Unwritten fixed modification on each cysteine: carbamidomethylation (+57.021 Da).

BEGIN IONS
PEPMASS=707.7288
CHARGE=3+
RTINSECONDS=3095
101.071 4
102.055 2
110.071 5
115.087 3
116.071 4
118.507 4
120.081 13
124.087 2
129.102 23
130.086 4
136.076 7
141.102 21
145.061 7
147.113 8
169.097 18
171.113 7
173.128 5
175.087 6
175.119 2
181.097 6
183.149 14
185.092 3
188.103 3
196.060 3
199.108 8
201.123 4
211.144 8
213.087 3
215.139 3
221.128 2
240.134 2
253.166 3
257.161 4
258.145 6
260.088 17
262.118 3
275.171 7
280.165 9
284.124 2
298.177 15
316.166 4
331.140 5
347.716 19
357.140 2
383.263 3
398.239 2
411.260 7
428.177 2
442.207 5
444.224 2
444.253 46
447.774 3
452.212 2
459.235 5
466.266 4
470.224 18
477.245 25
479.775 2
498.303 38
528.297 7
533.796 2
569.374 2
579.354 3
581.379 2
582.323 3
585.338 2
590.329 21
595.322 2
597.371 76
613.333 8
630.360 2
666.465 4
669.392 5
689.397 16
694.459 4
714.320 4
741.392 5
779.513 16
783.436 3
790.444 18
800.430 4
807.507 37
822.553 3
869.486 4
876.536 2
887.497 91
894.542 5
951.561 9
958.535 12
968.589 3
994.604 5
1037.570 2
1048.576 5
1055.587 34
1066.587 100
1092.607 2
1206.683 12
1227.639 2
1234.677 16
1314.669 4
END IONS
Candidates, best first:
1. LRLDVPISGDPAPTVIW(+15.99)QK: 90%
Elemental formula: C97H157N25O28
Precursor error: +0.7 ppm
Intensity explained: 88%
Bonds covered: 15 of 18
Protein: Myosin-binding protein C, cardiac-type (MYBPC3, Q14896)
Location: 667-685
Peak identities: 1066.587 b10; 887.497 y7; 597.371 b5; 444.253 y7²⁺; 498.303 b4; 807.507 b7; 1055.587 y9; 477.245 y3; 129.102 y1-H2O; 141.102 PA-CO internal; 590.329 y4; 347.716 b6²⁺; 470.224 PISGD internal; 169.097 PA internal; 790.444 y6; 260.088 SGD internal; 779.513 a7; 689.397 y5; 1234.677 b12; 298.177 PIS internal; 183.149 PI-CO internal; 1206.683 a12; 958.535 y8; 280.165 PIS-H2O internal; 951.561 b9; 211.144 PI internal; 199.108 PT internal; 613.333 PTVIW(+15.99) internal; 147.113 y1; 275.171 y2; 145.061 SG internal; 171.113 PT-CO internal; 528.297 y9²⁺; 411.260 PTVI internal; 258.145 y2-NH3; 181.097 PT-H2O internal; 894.542 b8; 331.140 W(+15.99)Q internal; 459.235 y3-H2O; 741.392 PTVIW(+15.99)Q internal; 1048.576 b10-H2O; 173.128 IS-CO internal; 869.486 y7-H2O; 130.086 y1-NH3; 257.161 y2-H2O; 201.123 IS internal; 316.166 IW(+15.99) internal; 1314.669 y12; 101.071 imm. Q; 466.266 PAPTV internal; 185.092 DP-CO internal; 582.323 b11²⁺; 447.774 b8²⁺; 579.354 PAPTVI internal; 213.087 DP internal; 253.166 b2-NH3; 569.374 a5; 284.124 DPA internal; 876.536 b8-H2O; 1227.639 y11; 1037.570 y9-H2O; 479.775 y8²⁺; 533.796 b10²⁺; 444.224 IW(+15.99)Q internal; 357.140 SGDP internal

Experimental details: Sample organism: Homo sapiens. Sample conditions: material: right atrium biopsy; clinical group: mitral valve regurgitation; fraction: 5. enzyme=trypsin. Instrument: Q Exactive; fragmentation: HCD.